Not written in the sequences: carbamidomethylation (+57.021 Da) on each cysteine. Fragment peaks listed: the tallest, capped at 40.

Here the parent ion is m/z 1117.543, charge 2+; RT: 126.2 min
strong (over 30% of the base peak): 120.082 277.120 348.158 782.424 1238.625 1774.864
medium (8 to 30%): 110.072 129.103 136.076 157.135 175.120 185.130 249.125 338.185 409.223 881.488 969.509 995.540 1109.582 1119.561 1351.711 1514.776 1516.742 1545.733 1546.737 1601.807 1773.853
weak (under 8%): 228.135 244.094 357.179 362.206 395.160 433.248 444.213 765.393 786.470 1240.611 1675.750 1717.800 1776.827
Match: FEAIGDSYIENNVPYIAYR
Reliability: almost certain
Elemental formula: C103H148N24O32 | Calculated mass: 2233.0691 Da | Share of listed intensity explained: 80% | Backbone bonds with an ion: 14 of 18 | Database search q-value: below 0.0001 | Protein's organism: Candida albicans | Neutral mass: 2233.071 Da | Order not shown by the fragments: F1-E2, G5-D6, P14-I16
Matched peaks:
imm(F) 120.082
imm(Y) 136.076
AI-CO internal 157.135
y1 175.120
AI internal 185.130
EN internal 244.094
a2 249.125
b2 277.120
y2 338.185
b3 348.158
IEN internal 357.179
y3 409.223
y6-NH3 765.393
y6 782.424
y7 881.488
y8 995.540
y9 1109.582
y10 1238.625
y11 1351.711
y12 1514.776
y13 1601.807
y15 1773.853
y15 isotope 1774.864

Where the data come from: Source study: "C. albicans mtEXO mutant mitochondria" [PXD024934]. Sample from Candida albicans. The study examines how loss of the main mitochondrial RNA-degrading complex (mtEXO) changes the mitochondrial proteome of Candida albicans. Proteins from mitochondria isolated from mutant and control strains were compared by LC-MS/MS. Experimental condition: material: isolated mitochondria; extract: FASP trypsin digest. Digested with trypsin. Note that the data were acquired on LTQ Orbitrap Elite with HCD fragmentation.